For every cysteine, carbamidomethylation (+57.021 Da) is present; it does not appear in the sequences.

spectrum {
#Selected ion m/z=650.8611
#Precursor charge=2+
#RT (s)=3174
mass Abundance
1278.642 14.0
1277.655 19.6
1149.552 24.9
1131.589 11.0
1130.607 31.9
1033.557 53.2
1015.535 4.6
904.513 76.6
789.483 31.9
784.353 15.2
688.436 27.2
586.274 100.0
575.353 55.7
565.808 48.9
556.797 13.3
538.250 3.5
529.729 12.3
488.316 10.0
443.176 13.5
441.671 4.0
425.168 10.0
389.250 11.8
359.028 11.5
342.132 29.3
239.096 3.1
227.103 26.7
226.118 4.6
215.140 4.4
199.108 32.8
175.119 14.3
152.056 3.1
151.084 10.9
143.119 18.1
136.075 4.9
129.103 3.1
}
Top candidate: GLPEDTISVTLR, 99%
Chemical formula: C56H97N15O20 | Calculated monoisotopic mass: 1299.7034 Da | Intensity explained: 66% | Cleavages seen: 9 of 11 | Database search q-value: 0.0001 | Protein match: Glutamate synthase [NADPH] large chain (gltB, Q57A29) | Protein positions: 1334-1345 | Measured neutral mass: 1299.708 Da | Stretches of unproven order: G1-L2, T10-L11
Assigned peaks:
y8	904.513
y5	575.353
y9	1033.557
y10^2	565.808
internal PE-28	199.108
y7	789.483
y10	1130.607
internal PED	342.132
y6	688.436
internal PE	227.103
a2	143.119
y1	175.119
internal PEDT	443.176
y10-18^2	556.797
y3	389.250
y4	488.316
y9-18	1015.535
internal TI	215.140

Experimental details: Taxon: Brucella abortus. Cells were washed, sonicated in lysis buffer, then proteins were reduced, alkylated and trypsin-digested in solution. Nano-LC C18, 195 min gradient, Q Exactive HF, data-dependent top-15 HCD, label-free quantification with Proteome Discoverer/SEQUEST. The sample: strain: 104-M; material: cells. Digestion protease: trypsin.